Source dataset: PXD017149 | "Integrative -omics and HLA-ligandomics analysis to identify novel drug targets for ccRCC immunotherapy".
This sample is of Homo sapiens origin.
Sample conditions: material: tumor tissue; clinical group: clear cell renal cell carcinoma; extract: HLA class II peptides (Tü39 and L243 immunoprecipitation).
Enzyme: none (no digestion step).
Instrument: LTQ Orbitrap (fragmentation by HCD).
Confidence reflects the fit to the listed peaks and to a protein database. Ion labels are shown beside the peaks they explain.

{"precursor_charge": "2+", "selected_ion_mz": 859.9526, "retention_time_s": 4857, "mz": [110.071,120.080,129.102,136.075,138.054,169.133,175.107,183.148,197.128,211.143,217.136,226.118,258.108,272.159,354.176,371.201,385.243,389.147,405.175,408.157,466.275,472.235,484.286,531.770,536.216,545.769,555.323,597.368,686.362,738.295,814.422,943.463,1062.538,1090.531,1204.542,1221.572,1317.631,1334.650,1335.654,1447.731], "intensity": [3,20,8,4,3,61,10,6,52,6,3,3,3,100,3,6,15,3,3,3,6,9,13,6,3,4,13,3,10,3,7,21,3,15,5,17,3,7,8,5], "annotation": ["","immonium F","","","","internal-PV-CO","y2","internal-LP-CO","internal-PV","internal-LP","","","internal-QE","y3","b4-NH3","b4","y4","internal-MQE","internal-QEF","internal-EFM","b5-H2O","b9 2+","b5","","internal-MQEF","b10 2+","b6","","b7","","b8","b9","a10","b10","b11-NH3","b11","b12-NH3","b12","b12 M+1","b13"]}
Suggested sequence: AGNKLAMQEFMILPVG
How sure: 0.99
Not ruled out: nothing close
Chemical formula: C77H127N19O21S2
Matched intensity: 93%
Backbone bonds with an ion: 11 of 15
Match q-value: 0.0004
Measured neutral mass: 1717.891 Da
Residues whose order the peaks leave open: A1-K4, V15-G16